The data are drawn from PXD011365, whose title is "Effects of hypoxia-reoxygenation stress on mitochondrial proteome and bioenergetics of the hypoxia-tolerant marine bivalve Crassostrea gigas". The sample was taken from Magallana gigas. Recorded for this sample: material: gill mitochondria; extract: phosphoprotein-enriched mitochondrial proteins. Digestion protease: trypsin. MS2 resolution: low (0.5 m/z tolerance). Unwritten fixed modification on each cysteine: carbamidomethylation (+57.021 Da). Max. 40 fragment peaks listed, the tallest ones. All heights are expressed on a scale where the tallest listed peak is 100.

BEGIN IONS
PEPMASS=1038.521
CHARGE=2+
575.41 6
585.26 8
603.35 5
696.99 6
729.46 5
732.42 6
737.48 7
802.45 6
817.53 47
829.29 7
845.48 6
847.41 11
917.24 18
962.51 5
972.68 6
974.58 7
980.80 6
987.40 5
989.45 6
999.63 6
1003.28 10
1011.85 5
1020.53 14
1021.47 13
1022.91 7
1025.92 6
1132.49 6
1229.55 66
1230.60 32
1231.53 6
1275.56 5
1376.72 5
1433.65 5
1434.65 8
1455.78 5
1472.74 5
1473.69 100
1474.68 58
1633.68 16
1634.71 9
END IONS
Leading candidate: LESLCPFPSAEIQTELNK (prob. 99%)
Cleavages seen: 10 of 17
Neutral mass: 2075.027 Da
Fragment ions: 575.41 [a5] | 585.26 [b5-18] | 603.35 [b5] | 732.42 [y6] | 737.48 [y13(2+)] | 817.53 [y14(2+)] | 829.29 [b7-18] | 845.48 [y7] | 847.41 [b7] | 917.24 [y16(2+)] | 974.58 [y8] | 1132.49 [y10] | 1229.55 [y11] | 1230.60 [y11+i] | 1376.72 [y12] | 1472.74 [b13] | 1473.69 [y13] | 1474.68 [y13+i] | 1633.68 [y14] | 1634.71 [y14+i]